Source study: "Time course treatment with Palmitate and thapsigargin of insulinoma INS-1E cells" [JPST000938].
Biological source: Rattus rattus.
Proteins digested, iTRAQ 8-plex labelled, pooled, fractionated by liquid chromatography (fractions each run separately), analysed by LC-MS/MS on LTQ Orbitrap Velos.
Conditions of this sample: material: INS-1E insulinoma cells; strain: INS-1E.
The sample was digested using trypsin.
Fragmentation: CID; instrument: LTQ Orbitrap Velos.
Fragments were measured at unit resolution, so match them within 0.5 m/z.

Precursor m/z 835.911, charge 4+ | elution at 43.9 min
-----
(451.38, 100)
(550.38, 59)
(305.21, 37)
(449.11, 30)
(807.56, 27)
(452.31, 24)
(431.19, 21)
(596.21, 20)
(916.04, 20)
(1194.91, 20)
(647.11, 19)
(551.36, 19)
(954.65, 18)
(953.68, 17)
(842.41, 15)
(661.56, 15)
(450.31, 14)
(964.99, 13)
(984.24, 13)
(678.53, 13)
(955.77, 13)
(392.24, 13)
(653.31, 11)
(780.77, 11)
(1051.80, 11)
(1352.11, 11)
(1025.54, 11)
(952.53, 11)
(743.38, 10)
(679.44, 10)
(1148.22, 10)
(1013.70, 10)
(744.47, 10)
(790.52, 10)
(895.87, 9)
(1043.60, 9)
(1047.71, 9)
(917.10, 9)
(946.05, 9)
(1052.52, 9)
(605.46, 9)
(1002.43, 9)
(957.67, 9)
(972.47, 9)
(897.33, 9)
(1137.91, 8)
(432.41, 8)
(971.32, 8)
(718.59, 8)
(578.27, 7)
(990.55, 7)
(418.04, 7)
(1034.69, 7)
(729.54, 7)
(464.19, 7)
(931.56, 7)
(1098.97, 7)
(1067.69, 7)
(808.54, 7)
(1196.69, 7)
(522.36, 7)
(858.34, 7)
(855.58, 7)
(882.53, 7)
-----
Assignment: [Acetyl]-M[Oxidation]DSGFGSDFGGTGGGK[iTRAQ8plex]LDPGAIM[Oxidation]EQVK[iTRAQ8plex], 99%
PTMs: acetylation on the N-terminus, oxidation on M1, an iTRAQ 8-plex tag on K16, oxidation on M23 and an iTRAQ 8-plex tag on K27
Theoretical neutral mass: 3339.6213 Da
Intensity explained: 60%
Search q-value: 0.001
Source protein: Mitochondrial import inner membrane translocase subunit Tim13 (Timm13, P62076)
Order taken from the database: M1-D2, S7-D8, G10-D18, P19-A21
Fragment annotation:
ion	m/z
b2	305.21
b3	392.24
b4-H2O	431.19
b4	449.11
y1	451.38
y1 M+1	452.31
y2	550.38
y2 M+1	551.36
b5-H2O	578.27
b5	596.21
y9++	647.11
b6	653.31
y3-NH3	661.56
y3	678.53
y18+++	780.77
y4-NH3	790.52
y4	807.56
y4 M+1	808.54
b8	855.58
y22+++	916.04
y5	954.65
y5 M+1	955.77
y24+++ or b9-H2O	984.24
b9	1002.43
y6	1067.69
b21++	1137.91